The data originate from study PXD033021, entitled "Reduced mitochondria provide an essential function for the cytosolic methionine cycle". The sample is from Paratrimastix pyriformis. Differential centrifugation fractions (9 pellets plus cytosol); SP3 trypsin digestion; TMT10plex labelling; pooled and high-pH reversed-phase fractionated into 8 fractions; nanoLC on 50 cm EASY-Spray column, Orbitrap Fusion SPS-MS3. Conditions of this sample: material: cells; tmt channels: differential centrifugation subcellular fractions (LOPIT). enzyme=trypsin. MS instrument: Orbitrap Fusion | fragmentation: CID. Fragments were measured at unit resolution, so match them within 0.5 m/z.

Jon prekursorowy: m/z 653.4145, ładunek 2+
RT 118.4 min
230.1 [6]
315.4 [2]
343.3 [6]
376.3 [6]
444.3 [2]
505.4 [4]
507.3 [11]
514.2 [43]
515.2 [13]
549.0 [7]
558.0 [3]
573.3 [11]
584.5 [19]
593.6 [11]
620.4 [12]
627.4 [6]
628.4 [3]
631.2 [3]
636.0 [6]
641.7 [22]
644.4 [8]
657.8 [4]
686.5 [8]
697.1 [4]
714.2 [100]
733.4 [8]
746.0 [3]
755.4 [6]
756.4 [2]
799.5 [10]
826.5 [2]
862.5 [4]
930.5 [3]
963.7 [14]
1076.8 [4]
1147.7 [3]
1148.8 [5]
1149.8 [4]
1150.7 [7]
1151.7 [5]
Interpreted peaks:
963.7: y6
620.4: y3
573.3: b3
507.3: y2
799.5: b5
733.4: y4
686.5: b4
644.4: precursor-H2O++
376.3: y1
343.3: b1
862.5: y5
930.5: b6
444.3: b2
315.4: a1
Suggested sequence: [+229.1629]-LTEILMK[+229.1629] - 99%
Elemental formula: C54[13C]8H110N10[15N]2O15S | Matched intensity: 27% | Bond coverage: 6 of 6 | From protein: Histone H3 methyltransferase complex and RNA cleavage factor II complex (PAPYR_3031, A0ABQ8UNM3) | Species: Paratrimastix pyriformis | Neutral mass: 1304.814 Da | Order not fixed by the main ion series: none